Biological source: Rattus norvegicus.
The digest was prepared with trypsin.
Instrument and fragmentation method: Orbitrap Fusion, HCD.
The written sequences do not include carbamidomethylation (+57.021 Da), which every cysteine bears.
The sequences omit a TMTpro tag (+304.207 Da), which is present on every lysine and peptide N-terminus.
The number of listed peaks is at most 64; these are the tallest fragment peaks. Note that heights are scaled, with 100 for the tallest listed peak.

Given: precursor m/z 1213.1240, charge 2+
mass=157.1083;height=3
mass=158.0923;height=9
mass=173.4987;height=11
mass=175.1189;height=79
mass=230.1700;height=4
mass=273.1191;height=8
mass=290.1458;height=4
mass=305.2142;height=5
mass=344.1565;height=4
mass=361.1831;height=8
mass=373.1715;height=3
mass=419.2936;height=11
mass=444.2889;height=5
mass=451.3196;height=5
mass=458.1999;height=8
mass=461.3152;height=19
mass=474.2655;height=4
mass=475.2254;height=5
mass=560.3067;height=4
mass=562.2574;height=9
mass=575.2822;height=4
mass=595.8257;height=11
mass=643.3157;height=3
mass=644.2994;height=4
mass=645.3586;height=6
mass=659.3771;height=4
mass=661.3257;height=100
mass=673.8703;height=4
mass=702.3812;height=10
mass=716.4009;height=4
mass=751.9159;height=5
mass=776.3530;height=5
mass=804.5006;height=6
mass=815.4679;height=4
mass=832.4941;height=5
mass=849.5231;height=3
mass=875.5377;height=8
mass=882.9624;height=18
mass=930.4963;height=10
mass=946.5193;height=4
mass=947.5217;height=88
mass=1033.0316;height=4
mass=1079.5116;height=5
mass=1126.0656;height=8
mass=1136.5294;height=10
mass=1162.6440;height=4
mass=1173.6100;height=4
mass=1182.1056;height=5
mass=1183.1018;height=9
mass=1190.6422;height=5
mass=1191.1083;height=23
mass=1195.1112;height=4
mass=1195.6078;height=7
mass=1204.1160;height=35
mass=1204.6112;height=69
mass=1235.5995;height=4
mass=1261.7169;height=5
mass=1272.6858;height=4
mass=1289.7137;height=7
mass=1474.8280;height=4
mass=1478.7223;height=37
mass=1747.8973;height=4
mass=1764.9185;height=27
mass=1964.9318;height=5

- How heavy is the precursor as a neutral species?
  Neutral mass = 2 × (m/z − 1.00728) = 2424.233 Da.

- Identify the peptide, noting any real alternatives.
  RGTGGVDTAAVGGVFDVSNADR
ID confidence: 99%

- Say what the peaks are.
  157.1083 -> y(1)-H2O | 158.0923 -> y(1)-NH3 | 175.1189 -> y(1) | 273.1191 -> y(2)-NH3 | 290.1458 -> y(2) | 305.2142 -> intact tag | 344.1565 -> y(3)-NH3 | 361.1831 -> y(3) | 373.1715 -> internal GVDT | 458.1999 -> y(4)-NH3 | 461.3152 -> b(1) | 475.2254 -> y(4) | 562.2574 -> y(5) | 643.3157 -> y(6)-H2O | 644.2994 -> y(6)-NH3 | 645.3586 -> b(11)^2+ | 659.3771 -> b(4)-NH3 | 661.3257 -> y(6) | 673.8703 -> b(12)^2+ | 702.3812 -> b(13)^2+ | 716.4009 -> b(5)-NH3 | 751.9159 -> b(14)^2+ | 776.3530 -> y(7) | 804.5006 -> a(6) | 815.4679 -> b(6)-NH3 | 832.4941 -> b(6) | 882.9624 -> b(16)^2+ | 930.4963 -> b(7)-NH3 | 947.5217 -> b(7) | 1033.0316 -> b(19)^2+ | 1079.5116 -> y(10) | 1126.0656 -> b(21)^2+ | 1136.5294 -> y(11) | 1162.6440 -> a(10) | 1173.6100 -> b(10)-NH3 | 1190.6422 -> b(10) | 1204.1160 -> p-H2O^2+ | 1204.6112 -> p-NH3^2+ | 1235.5995 -> y(12) | 1261.7169 -> a(11) | 1272.6858 -> b(11)-NH3 | 1289.7137 -> b(11) | 1478.7223 -> y(15) | 1747.8973 -> b(16)-NH3 | 1764.9185 -> b(16) | 1964.9318 -> y(21)